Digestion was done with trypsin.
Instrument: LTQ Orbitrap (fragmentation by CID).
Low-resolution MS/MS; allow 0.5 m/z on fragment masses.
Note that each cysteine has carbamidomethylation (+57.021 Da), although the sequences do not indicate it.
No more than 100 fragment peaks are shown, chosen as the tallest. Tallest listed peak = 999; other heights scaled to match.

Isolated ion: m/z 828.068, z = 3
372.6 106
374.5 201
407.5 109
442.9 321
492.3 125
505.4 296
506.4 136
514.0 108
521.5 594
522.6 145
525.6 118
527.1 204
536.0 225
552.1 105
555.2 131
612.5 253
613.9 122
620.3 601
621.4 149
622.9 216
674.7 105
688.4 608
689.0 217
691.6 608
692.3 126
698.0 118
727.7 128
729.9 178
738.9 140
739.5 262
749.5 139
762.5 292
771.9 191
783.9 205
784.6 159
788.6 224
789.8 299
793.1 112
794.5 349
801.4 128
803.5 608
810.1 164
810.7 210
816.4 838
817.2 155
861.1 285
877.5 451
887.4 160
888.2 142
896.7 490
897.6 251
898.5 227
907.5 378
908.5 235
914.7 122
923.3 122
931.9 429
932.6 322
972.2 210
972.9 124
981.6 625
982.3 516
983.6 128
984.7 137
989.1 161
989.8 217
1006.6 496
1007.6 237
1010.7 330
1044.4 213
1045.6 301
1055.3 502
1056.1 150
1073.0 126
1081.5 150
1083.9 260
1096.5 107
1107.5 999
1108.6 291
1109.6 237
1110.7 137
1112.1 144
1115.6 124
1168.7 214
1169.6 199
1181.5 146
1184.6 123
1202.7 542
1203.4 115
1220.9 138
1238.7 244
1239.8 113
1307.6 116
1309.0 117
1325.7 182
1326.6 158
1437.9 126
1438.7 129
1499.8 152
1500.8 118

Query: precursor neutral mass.
It comes to 2481.182 Da, via (m/z − 1.00728) × 3.

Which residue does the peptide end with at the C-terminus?
K, that is, lysine.

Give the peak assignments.
y4 (374.5), y5 (521.5), y6 (620.3), y7 (691.6), y8 (762.5), y9 (877.5), y10 (1006.6), y11 (1107.5), y12 (1238.7), y13 (1325.7), y15 (1499.8), b7 2+ (407.5), b8 2+ (442.9), b9 (983.6), b9 2+ (492.3), b12 2+ (622.9), b13 2+ (688.4), b14 2+ (738.9), b15 2+ (803.5), b16 2+ (861.1), b17 2+ (896.7), b18 2+ (931.9), b19 2+ (981.6), b20 2+ (1055.3), b22 2+ (1112.1), b23 2+ (1168.7), b15-H2O 2+ (794.5), b10 2+ or b15 3+ (536.0), y5 M+1 (522.6), y6 M+1 (621.4), y10 M+1 (1007.6), y11 M+1 (1108.6), y12 M+1 (1239.8), y13 M+1 (1326.6), y15 M+1 (1500.8)

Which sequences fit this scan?
1. HFKEPSSAVSSSMTEDAAVFGGLK - 90%

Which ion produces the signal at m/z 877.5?
What appears at m/z 877.5 is y9, namely the last 9 residues (DAAVFGGLK), charge 1+.

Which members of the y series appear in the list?
y4, y5, y6, y7, y8, y9, y10, y11, y12, y13 and y15.

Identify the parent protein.
Nitrogenase molybdenum-iron protein beta chain (DLJ82_7220, A0A2Z4YSW4, Rhizobium leguminosarum), residues 106 to 129; it is shared, with other genes numbering 2.

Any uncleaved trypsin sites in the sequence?
Yes: after K3 (1 in all).